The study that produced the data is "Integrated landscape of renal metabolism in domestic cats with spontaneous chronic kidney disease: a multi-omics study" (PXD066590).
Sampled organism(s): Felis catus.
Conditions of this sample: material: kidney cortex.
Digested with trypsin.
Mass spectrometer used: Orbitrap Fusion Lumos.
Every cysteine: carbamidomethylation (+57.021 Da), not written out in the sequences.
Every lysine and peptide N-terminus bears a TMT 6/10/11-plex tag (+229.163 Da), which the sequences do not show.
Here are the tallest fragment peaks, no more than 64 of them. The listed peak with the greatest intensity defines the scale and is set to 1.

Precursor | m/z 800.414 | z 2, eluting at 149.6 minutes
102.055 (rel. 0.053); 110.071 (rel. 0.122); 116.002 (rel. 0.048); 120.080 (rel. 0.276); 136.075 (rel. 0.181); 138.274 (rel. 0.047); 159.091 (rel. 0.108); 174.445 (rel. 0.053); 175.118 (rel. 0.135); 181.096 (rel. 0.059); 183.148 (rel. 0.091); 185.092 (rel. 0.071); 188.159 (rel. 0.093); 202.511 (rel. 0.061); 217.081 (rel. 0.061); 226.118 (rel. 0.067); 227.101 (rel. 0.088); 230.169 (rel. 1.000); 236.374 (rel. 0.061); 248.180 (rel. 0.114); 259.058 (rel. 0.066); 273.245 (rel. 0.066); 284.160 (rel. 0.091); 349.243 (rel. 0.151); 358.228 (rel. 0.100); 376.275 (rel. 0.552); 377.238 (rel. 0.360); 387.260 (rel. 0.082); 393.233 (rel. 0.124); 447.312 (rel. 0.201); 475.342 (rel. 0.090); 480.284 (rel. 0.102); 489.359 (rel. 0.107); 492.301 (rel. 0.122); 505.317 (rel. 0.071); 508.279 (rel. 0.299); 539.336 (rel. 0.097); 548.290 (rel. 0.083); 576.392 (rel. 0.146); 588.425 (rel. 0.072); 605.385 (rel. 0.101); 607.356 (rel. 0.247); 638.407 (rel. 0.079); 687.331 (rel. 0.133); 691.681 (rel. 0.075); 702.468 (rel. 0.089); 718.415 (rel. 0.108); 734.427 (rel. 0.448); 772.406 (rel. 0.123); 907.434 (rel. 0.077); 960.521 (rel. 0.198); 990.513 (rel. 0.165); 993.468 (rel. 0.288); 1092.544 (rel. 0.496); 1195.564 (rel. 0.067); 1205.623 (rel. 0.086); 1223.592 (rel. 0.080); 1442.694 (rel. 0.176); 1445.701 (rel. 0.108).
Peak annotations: 175.118 y1; 607.356 y5; 1223.592 y10; 377.238 b1; 508.279 b2; 718.415 b4; 993.468 b6; 1092.544 b7; 1205.623 b8; 349.243 a1; 480.284 a2; 120.080 imm F; 136.075 imm Y; 230.169 tag ion
Top candidate: FMPLCDVLYGR
How sure: 0.99
Mods: only the fixed ones; Calculated monoisotopic mass: 1598.8152 Da; Cleavages seen: 7 of 10; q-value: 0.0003; Protein's organism: Felis catus; Observed mass: 1598.813 Da